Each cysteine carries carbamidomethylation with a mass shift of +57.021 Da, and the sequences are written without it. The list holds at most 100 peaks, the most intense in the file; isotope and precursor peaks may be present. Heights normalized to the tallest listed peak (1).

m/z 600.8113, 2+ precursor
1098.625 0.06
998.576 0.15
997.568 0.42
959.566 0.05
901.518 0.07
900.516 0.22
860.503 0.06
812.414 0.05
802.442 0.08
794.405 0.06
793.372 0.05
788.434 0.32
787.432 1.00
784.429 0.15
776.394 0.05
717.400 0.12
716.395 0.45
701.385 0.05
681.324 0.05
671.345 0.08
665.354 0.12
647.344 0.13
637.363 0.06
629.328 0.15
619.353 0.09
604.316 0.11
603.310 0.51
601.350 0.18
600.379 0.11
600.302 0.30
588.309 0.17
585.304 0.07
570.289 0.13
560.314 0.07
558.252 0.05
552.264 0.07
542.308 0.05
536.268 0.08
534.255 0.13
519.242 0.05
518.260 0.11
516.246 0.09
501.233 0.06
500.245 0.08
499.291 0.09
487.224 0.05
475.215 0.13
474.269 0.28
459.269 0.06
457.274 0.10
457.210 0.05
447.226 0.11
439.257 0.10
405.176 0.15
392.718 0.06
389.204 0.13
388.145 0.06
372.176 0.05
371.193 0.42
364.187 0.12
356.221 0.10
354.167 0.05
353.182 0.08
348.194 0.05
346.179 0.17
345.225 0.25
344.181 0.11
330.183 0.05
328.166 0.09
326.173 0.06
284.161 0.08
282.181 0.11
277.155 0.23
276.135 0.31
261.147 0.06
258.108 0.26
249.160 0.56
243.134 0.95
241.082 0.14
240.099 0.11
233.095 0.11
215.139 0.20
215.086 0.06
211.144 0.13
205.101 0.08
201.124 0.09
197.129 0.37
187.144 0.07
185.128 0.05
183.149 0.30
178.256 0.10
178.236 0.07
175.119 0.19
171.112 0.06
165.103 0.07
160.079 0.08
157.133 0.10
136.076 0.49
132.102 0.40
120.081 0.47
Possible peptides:
- YLSTSLFQEI (0.99)
Modifications: none | Monoisotopic mass: 1199.6074 Da | Precursor mass error: +0.5 ppm | Neutral mass: 1199.608 Da | Stretches of unproven order: Y1-L2, T4-S5
Peak labels:
imm. F: 120.081
y1: 132.102
imm. Y: 136.076
y2-H2O: 243.134
a2: 249.160
y2: 261.147
b2: 277.155
int SLF-H2O: 330.183
b3-H2O: 346.179
int SLF: 348.194
b3: 364.187
y3-H2O: 371.193
y3-NH3: 372.176
y3: 389.204
int FQE: 405.176
b4-H2O: 447.226
y4-H2O: 518.260
y4-NH3: 519.242
b5-H2O: 534.255
y4: 536.268
b5: 552.264
b6-H2O: 647.344
b6: 665.354
a7: 784.429
b7-H2O: 794.405
b7: 812.414

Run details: Derived from Moorella thermoacetica ATCC 39073. The sample: strain: ATCC 39073. Digested with trypsin. The instrument in this experiment was Orbitrap Fusion Lumos; ions were fragmented by HCD.